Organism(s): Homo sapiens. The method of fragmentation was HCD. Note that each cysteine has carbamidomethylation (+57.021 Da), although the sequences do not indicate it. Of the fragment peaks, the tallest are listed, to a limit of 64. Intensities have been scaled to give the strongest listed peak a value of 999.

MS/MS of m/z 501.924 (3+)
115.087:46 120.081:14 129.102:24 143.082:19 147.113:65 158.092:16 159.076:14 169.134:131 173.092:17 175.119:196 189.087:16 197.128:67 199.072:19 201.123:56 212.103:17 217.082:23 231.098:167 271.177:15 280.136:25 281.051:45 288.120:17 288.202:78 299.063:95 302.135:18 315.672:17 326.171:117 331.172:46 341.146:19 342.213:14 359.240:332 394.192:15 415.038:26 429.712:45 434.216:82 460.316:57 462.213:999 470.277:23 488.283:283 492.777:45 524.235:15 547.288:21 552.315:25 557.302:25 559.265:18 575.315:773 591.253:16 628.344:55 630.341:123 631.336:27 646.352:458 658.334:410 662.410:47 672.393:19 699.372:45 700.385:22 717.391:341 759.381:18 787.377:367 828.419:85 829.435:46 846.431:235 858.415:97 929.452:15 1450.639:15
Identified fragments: 175.12 y1 +R; 288.20 y2 +L; 359.24 y3 +A; 488.28 y4 +E; 575.32 y5 +S; 646.35 y6 +A; 717.39 y7 +A; 846.43 y8 +E; 331.17 b3 +RSS; 462.21 b4 +M; 559.27 b5 +P; 280.14 b5++; 658.33 b6 +V; 787.38 b7 +E; 394.19 b7++; 858.42 b8 +A; 429.71 b8++; 929.45 b9 +A; 158.09 y1-NH3; 271.18 y2-NH3; 342.21 y3-NH3; 470.28 y4-H2O; 557.30 y5-H2O; 628.34 y6-H2O; 699.37 y7-H2O; 828.42 y8-H2O; 434.22 a4; 630.34 a6; 759.38 a7; 115.09 internal AA-CO; 143.08 internal AA; 159.08 internal AS; 169.13 internal PV-CO; 189.09 internal SE-CO; 197.13 internal PV; 199.07 internal SE-H2O; 217.08 internal SE; 288.12 internal ASE; 326.17 internal PVE
Ranked matches:
#1 RSSMPVEAASEALR [almost certain]
Modifications: none; Elemental formula: C61H106N20O22S; Intensity explained: 86%; Cleavages seen: 11 of 13; Source protein: Protocadherin-12 (PCDH12, Q9NPG4); Residues: 1124-1137